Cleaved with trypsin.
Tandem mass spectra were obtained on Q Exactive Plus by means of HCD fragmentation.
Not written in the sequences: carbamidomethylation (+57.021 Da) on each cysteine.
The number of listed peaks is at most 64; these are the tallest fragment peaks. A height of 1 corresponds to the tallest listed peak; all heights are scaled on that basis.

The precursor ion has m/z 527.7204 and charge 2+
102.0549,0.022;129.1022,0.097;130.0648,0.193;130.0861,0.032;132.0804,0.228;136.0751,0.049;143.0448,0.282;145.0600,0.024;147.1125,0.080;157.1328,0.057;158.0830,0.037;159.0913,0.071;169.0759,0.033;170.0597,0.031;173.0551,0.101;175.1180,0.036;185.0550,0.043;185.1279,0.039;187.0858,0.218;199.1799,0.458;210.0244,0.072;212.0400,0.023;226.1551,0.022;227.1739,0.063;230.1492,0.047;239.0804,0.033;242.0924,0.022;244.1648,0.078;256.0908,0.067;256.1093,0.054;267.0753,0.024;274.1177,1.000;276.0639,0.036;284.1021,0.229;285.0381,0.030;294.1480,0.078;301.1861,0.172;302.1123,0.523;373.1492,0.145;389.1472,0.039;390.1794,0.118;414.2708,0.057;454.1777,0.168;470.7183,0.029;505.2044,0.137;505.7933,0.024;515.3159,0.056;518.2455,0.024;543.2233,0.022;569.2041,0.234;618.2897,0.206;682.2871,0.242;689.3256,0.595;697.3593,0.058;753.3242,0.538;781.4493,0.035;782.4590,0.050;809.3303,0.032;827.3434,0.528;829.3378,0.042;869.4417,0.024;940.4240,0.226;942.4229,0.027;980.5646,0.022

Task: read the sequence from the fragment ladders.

Converting the precursor at m/z 527.7204 (2+) to neutral mass gives 1053.426 Da.

y series read C-terminus first; origin at water plus a proton (19.018):
y1 147.1125: +128.0947 = K
y2 294.1480: +147.0355 = M(+15.99)
y3 454.1777: +160.0297 = C(+57.02)
y4 569.2041: +115.0264 = D
y5 682.2871: +113.0830 = L/I
y6 753.3242: +71.0371 = A
From the last y ion up to MH+: 301.11 = a gap consistent with D + W

For the b series, read from the N-terminus and start from a proton (1.007):
b2 302.1123: +301.1050 = a gap consistent with D + W
b3 373.1492: +71.0369 = A

What the steps support is [gap 301.1050]ALDCM[Oxidation]K; they leave the rest open. I and L are not distinguished.

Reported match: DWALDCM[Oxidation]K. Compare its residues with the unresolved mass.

The gap of 301.1050 is DW, calculated 301.106.
The whole peptide comes to 1053.426 Da, against 1053.426 measured.

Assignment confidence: 99%
Assigned peaks:
a2: 274.1177
y6-CH4SO: 689.3256
y6: 753.3242
b2: 302.1123
y5: 682.2871
y4: 569.2041
b2-H2O: 284.1021
y5-CH4SO: 618.2897
y3: 454.1777
b3: 373.1492
y4-CH4SO: 505.2044
y3-CH4SO: 390.1794
y1-H2O: 129.1022
y1: 147.1125
y2: 294.1480
imm(W): 159.0913
y2-CH4SO: 230.1492
internal LDC: 389.1472
y1-NH3: 130.0861